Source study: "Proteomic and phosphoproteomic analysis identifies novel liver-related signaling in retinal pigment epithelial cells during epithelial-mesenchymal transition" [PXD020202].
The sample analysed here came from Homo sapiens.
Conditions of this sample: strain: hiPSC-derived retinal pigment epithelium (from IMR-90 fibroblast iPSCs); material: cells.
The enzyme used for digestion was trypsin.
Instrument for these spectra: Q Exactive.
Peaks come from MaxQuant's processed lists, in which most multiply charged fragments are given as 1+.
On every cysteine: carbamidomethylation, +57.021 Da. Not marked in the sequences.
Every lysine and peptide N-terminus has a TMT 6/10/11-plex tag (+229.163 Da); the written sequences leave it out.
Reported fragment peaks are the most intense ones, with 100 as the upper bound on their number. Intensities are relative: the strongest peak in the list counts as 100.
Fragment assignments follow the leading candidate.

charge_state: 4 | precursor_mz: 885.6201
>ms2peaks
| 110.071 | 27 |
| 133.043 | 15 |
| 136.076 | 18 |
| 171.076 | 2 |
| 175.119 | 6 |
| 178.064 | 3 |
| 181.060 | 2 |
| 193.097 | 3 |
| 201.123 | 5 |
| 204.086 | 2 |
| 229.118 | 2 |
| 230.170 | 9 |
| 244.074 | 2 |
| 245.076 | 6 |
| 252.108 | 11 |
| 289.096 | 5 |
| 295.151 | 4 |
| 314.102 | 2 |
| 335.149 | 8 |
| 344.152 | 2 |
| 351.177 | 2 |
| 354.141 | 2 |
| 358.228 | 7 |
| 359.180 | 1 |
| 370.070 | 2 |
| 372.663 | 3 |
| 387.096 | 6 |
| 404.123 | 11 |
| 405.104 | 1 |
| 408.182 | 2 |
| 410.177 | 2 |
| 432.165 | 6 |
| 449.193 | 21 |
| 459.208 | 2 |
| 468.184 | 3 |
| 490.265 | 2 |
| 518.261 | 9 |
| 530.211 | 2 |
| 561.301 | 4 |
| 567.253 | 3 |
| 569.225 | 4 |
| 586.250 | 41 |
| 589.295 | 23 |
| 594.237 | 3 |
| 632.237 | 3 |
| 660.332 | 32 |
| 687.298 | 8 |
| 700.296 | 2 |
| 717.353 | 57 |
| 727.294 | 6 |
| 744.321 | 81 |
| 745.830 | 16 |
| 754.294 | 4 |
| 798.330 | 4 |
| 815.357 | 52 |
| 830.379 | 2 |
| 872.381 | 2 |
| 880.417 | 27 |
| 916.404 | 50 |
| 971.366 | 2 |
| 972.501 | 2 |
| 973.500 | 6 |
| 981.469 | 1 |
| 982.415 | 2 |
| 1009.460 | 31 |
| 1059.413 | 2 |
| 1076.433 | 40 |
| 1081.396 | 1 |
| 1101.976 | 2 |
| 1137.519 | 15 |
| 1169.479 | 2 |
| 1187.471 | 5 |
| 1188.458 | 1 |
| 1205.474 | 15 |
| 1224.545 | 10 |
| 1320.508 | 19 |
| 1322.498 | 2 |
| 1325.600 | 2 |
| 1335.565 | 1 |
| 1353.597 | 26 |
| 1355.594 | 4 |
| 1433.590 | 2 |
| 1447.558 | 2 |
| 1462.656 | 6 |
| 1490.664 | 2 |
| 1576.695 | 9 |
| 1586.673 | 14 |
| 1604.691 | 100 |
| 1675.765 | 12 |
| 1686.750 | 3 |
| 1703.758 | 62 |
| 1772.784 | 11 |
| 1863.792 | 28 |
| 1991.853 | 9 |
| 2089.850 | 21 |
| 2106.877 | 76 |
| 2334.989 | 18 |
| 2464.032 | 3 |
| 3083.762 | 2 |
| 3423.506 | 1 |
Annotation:
* 175.12 = y(1)
* 335.15 = y(2)
* 449.19 = y(3)
* 586.25 = y(4)
* 687.30 = y(5)
* 344.15 = y(5)(2+)
* 744.32 = y(6)
* 372.66 = y(6)(2+)
* 815.36 = y(7)
* 408.18 = y(7)(2+)
* 916.40 = y(8)
* 1076.43 = y(9)
* 1205.47 = y(10)
* 1320.51 = y(11)
* 1433.59 = y(12)
* 358.23 = b(1)
* 518.26 = b(2)
* 589.30 = b(3)
* 660.33 = b(4)
* 717.35 = b(5)
* 880.42 = b(6)
* 1009.46 = b(7)
* 1137.52 = b(8)
* 1224.55 = b(9)
* 1353.60 = b(10)
* 1490.66 = b(11)
* 745.83 = b(11)(2+)
* 1604.69 = b(12)
* 1703.76 = b(13)
* 1863.79 = b(14)
* 1991.85 = b(15)
* 2106.88 = b(16)
* 2334.99 = b(18)
* 2464.03 = b(19)
* 432.17 = y(3)-NH3
* 569.23 = y(4)-NH3
* 727.29 = y(6)-NH3
* 798.33 = y(7)-NH3
* 1059.41 = y(9)-NH3
* 530.21 = y(9)-NH3(2+)
* 1187.47 = y(10)-H2O
* 1188.46 = y(10)-NH3
* 594.24 = y(10)-H2O(2+)
* 1586.67 = b(12)-H2O
* 1686.75 = b(13)-NH3
* 2089.85 = b(16)-NH3
* 1101.98 = b(17)-NH3(2+)
* 490.27 = a(2)
* 561.30 = a(3)
* 981.47 = a(7)
* 1325.60 = a(10)
* 1462.66 = a(11)
* 1576.70 = a(12)
* 1675.77 = a(13)
* 201.12 = internal DI-CO
* 229.12 = internal DI
* 245.08 = internal DE
* 252.11 = internal HN
* 289.10 = internal CQ
* 351.18 = internal HNV
* 354.14 = internal SEH
* 387.10 = internal DEC-H2O
* 404.12 = internal CQD
* 405.10 = internal DEC
* 410.18 = internal GTHN
* 468.18 = internal SEHN
* 110.07 = Imm-H
* 133.04 = Imm-C(cam)
* 136.08 = Imm-Y
* 230.17 = tag ion
Sequences that fit:
#1 QCAAGYEQSEHNVCQDIDECTAGTHNCR - firm, 99%
Modifications: only the fixed ones
Elemental formula: C136[13C]4H216N45[15N]O54S4
Calculated mass: 3538.4557 Da
Explained intensity: 94%
Cleavages seen: 27 of 27
Protein match: EGF-containing fibulin-like extracellular matrix protein 1 (EFEMP1, Q12805)
Organism: Homo sapiens
Neutral mass: 3538.451 Da
Peptide ends: one end was not made by the enzyme